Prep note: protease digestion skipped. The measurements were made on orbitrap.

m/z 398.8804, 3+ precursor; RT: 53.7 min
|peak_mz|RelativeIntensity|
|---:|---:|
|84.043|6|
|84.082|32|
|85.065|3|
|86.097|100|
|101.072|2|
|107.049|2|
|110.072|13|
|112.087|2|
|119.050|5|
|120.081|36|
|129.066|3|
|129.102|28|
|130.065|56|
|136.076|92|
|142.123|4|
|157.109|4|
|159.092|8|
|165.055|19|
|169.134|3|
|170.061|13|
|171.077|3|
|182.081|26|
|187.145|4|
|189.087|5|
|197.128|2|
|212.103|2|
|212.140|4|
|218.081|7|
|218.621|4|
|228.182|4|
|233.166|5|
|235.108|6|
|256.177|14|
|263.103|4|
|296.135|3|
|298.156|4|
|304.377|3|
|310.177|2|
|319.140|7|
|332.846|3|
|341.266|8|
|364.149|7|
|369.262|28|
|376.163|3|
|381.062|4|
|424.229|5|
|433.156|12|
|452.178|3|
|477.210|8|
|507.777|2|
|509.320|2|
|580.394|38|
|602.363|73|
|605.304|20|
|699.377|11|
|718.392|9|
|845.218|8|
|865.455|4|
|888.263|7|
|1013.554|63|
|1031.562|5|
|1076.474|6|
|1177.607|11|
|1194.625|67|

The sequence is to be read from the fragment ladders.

The neutral mass is 1193.619 Da for the 3+ precursor at m/z 398.8804.

The y series goes from the C-terminus, and its starting value is water plus a proton (19.018):
y1 182.081: +163.063 = Y
y2 319.140: +137.059 = H
y3 376.163: +57.023 = G
y4 477.210: +101.047 = T
y5 605.304: +128.094 = K
y6 718.392: +113.088 = L/I
y7 865.455: +147.063 = F
From the last y ion to the whole peptide (MH+): 329.17 = a stretch of undetermined residues

Partial sequence: [gap 329.17]FLKTGHY. Leu and Ile weigh the same, so both are written L.

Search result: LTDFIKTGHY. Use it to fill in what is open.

The gap of 329.17 is LTD, calculated 329.159.
Calculated mass 1193.608 Da; observed 1193.619 Da.

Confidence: 90%
Marked peaks: 84.08 = Imm-K-NH3; 86.10 = Imm-L/I; 110.07 = Imm-H; 120.08 = Imm-F; 136.08 = Imm-Y; 182.08 = y1; 187.15 = a2; 197.13 = b2-H2O; 235.11 = int. DF-CO; 263.10 = int. DF; 296.14 = int. TGH; 319.14 = y2; 364.15 = int. TDF; 376.16 = y3; 424.23 = y7-H2O++; 477.21 = y4; 605.30 = y5; 718.39 = y6; 865.46 = y7; 1013.55 = b9; 1194.63 = parent